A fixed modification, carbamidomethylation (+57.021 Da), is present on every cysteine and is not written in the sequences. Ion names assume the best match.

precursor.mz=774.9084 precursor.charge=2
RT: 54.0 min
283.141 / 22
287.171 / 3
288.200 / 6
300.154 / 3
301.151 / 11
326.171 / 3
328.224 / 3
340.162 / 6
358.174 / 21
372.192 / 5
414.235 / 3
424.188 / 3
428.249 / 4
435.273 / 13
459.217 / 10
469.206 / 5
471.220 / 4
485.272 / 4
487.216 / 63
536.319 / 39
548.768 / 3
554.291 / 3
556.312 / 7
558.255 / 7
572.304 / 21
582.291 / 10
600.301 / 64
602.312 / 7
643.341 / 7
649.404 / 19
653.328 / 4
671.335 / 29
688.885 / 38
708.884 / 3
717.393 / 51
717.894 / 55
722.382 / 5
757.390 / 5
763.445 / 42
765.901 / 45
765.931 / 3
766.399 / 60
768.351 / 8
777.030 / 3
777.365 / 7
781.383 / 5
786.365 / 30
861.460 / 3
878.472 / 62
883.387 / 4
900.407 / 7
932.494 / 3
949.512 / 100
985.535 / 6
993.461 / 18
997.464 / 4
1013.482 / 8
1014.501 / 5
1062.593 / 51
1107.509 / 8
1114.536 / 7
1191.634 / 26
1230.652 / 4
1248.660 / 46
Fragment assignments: 288.200 = y2, 435.273 = y3, 536.319 = y4, 649.404 = y5, 763.445 = y6, 878.472 = y7, 949.512 = y8, 1062.593 = y9, 1191.634 = y10, 1248.660 = y11, 688.885 = y12++, 717.393 = y13++, 301.151 = b3, 358.174 = b4, 487.216 = b5, 600.301 = b6, 671.335 = b7, 786.365 = b8, 900.407 = b9, 1013.482 = b10, 1114.536 = b11, 861.460 = y7-NH3, 932.494 = y8-NH3, 1230.652 = y11-H2O, 708.884 = y13-NH3++, 283.141 = b3-H2O, 340.162 = b4-H2O, 469.206 = b5-H2O, 582.291 = b6-H2O, 653.328 = b7-H2O, 768.351 = b8-H2O, 883.387 = b9-NH3, 548.768 = b11-H2O++, 459.217 = a5, 572.304 = a6, 643.341 = a7, 765.901 = p-H2O++, 766.399 = p-NH3++, 300.154 = internal-GEL, 428.249 = internal-KGEL, 717.894 = y13++ isotope
Proposed peptide: DGKGELADNITFIR [high, 99%]
Modifications: none
Monoisotopic mass: 1547.7944 Da
Error: +5.1 ppm
Intensity explained: 89%
Cleavages seen: 12 of 13
Precursor neutral mass: 1547.802 Da

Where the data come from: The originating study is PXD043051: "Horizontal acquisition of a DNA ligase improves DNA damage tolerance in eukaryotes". Sample organism: Adineta vaga. Sample conditions: material: whole animal soluble protein extract. The digest was prepared with trypsin. The data come from timsTOF Pro.